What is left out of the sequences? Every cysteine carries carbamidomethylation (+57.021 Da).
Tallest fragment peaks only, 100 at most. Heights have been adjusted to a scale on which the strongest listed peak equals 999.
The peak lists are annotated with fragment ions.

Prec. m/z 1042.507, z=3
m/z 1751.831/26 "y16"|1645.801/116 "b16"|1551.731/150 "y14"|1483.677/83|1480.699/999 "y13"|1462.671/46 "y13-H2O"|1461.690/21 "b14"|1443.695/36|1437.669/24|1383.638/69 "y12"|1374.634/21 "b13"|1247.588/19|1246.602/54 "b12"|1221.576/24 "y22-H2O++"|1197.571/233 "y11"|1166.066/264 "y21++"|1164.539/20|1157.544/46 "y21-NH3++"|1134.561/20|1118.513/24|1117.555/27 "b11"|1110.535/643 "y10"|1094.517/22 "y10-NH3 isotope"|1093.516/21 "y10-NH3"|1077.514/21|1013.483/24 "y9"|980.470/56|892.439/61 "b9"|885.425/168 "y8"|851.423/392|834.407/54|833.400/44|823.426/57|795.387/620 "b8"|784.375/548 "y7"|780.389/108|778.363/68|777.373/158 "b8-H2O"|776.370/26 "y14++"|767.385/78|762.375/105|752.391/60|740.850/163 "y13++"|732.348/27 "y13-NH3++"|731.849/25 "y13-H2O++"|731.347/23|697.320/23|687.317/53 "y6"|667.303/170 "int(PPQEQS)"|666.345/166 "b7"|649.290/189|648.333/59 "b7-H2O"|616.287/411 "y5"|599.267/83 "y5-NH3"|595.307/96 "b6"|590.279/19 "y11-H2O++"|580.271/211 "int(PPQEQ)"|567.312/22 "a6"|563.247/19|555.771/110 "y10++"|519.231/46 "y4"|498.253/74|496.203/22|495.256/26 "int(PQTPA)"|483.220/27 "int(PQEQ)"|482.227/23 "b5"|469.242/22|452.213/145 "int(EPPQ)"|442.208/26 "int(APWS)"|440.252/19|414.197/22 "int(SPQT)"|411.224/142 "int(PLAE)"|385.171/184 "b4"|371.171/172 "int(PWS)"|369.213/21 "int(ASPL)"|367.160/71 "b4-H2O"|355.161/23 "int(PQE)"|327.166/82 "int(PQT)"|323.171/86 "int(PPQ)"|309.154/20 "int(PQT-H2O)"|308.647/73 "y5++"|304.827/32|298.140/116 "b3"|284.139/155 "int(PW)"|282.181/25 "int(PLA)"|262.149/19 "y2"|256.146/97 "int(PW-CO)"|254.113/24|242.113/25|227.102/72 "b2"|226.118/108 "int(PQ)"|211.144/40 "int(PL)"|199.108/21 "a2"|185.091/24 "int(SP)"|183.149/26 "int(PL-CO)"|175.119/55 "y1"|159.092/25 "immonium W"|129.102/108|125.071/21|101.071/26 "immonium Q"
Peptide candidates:
- PEASPLAEPPQEQSLAPWSPQTPAPPCSR (confidence 99%)
Monoisotopic mass: 3124.4924 Da
Bond coverage: 25 of 28
From protein: Serine beta-lactamase-like protein LACTB, mitochondrial (LACTB, P83111)
Order taken from the database: P1-E2, P10-Q11, P26-C27

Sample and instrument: Taxon: Homo sapiens. Sample details: material: liver tissue; method: LC-MS/MS, Q Exactive HF. MS/MS fragmentation: HCD.